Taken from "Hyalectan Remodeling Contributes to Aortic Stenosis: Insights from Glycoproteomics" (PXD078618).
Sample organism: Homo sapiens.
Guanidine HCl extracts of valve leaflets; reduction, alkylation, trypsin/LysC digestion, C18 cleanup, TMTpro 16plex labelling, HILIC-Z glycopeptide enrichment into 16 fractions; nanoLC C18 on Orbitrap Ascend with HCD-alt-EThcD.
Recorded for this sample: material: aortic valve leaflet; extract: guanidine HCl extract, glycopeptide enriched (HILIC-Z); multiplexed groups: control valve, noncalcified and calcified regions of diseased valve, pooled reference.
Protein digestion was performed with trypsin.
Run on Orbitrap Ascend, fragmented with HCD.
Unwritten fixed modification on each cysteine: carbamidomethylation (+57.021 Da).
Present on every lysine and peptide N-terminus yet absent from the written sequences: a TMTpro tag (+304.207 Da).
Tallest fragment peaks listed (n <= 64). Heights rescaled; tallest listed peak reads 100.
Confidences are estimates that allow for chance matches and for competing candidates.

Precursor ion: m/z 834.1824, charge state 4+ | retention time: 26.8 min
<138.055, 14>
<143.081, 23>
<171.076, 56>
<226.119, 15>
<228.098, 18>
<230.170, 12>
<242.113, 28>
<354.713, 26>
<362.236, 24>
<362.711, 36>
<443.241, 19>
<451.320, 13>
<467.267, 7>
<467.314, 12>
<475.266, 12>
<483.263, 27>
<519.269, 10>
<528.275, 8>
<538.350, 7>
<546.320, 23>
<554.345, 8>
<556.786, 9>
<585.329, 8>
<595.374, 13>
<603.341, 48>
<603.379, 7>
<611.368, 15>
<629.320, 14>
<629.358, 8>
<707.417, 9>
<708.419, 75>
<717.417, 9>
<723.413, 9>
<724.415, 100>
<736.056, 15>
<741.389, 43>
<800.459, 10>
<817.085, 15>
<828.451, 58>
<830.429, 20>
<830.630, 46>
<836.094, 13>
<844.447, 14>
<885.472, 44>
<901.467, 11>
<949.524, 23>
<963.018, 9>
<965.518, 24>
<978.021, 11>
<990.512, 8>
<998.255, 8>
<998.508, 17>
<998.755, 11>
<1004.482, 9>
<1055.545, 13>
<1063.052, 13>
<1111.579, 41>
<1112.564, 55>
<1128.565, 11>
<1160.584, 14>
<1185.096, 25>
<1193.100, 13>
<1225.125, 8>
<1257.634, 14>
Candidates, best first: {"GPSGPQGP[+15.9949]GGP[+15.9949]P[+15.9949]GP[+15.9949]KGNSGEP[+15.9949]GAP[+15.9949]GSK": "likely"}
Precursor neutral mass: 3332.700 Da
Labelled peaks: [(143.081, "internal-GP[+15.9949]-CO"), (171.076, "internal-GP[+15.9949]"), (226.119, "internal-PQ"), (228.098, "internal-GP[+15.9949]G"), (242.113, "internal-PSG"), (354.713, "y4^2"), (362.236, "b1"), (451.320, "y1"), (475.266, "y7^2"), (538.350, "y2"), (546.320, "b3"), (585.329, "b4-H2O"), (595.374, "y3"), (603.341, "b4"), (603.379, "internal-GP[+15.9949]K"), (708.419, "y4"), (717.417, "internal-P[+15.9949]KGN"), (741.389, "y17^3"), (800.459, "a6"), (817.085, "y20^3"), (828.451, "b6"), (836.094, "y21^3"), (885.472, "b7"), (949.524, "y7"), (1055.545, "b9"), (1111.579, "y17^2"), (1112.564, "b10"), (1193.100, "b20^2"), (1225.125, "y20^2")]